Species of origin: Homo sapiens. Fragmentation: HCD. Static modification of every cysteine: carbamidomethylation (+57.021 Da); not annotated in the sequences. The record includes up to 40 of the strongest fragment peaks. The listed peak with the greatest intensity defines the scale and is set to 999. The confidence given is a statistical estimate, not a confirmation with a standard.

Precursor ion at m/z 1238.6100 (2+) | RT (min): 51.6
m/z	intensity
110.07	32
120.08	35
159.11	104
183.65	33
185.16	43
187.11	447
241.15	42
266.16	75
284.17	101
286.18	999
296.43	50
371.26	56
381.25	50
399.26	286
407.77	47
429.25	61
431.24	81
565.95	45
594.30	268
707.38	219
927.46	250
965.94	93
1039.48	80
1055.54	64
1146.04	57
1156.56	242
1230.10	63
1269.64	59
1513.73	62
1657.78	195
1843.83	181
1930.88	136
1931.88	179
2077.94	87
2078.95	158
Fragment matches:
* 284.17 = y2 +HK
* 431.24 = y3 +F
* 594.30 = y4 +Y
* 707.38 = y5 +I
* 927.46 = y7 +GY
* 1055.54 = y8 +Q
* 1156.56 = y9 +T
* 1513.73 = y12 +DEL
* 1657.78 = y14 +GS
* 1843.83 = y16 +GE
* 1930.88 = y17 +S
* 965.94 = y17^2
* 2077.94 = y18 +F
* 1039.48 = y18^2
* 187.11 = b2 +SV
* 286.18 = b3 +V
* 399.26 = b4 +I
* 266.16 = y2-H2O
* 381.25 = b4-H2O
* 159.11 = a2
* 371.26 = a4
* 1230.10 = parent-NH3^2
* 110.07 = H immonium
* 120.08 = F immonium
* 1931.88 = y17+i
* 2078.95 = y18+i
Potential peptides:
* SVVIFSGEGSDELTQGYIYFHK | confident, 99%
Modified residues: none | Molecular formula: C114H166N26O36 | Theoretical neutral mass: 2475.1958 Da | Error: +3.9 ppm | Cleavages seen: 14 of 21 | Species: Homo sapiens | Measured neutral mass: 2475.205 Da